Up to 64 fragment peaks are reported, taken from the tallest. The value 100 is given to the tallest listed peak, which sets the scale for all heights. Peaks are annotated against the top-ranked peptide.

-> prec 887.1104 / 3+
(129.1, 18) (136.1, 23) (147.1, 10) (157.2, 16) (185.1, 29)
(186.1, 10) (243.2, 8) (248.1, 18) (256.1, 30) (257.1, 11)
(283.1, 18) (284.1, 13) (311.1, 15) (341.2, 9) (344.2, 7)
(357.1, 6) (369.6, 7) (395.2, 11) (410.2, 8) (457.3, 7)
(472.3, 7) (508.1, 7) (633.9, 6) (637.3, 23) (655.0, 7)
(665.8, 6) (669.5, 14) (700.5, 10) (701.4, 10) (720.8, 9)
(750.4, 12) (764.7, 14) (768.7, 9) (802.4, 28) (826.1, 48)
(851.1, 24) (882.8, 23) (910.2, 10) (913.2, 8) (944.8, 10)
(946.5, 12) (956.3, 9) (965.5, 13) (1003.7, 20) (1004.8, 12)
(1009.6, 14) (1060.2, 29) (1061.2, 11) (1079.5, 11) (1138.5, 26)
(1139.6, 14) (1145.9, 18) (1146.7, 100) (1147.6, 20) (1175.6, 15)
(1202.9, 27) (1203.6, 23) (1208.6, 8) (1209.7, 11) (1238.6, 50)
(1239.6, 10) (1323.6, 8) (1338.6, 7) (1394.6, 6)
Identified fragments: 147.1 [y1 +K], 248.1 [y2 +T], 395.2 [y3 +F], 750.4 [y6 +NQI], 1079.5 [y9 +DLT], 1208.6 [y10 +E], 826.1 [y14(2+)], 1175.6 [y21(2+)], 311.1 [b2 +YF], 410.2 [b3 +V], 637.3 [b5 +AR], 1009.6 [b9], 1138.5 [b10 +E], 633.9 [b11(2+) +Q], 669.5 [b12(2+) +A], 129.1 [y1-H2O], 283.1 [a2], 946.5 [b17-H2O(2+) or y8-H2O], 136.1 [imm Y], 1139.6 [b10 13C]
Peptide call: YFVARPGAFEQANEDLTNQIFTK (confidence 99%)
Modified residues: none
Monoisotopic mass: 2658.3078 Da
Intensity explained: 31%
Backbone bonds with an ion: 13 of 22
From protein: MGC68514 protein (tprg1.L, Q6P416)
Residues the ladder does not order: Y1-F2, A4-R5, P6-F9, D15-T17, N18-I20

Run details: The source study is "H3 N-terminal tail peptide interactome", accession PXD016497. The sample material stems from Xenopus laevis. Proteolytic enzyme: trypsin. Fragmentation: HCD; instrument: Orbitrap Fusion. Fragments were measured at unit resolution, so match them within 0.5 m/z.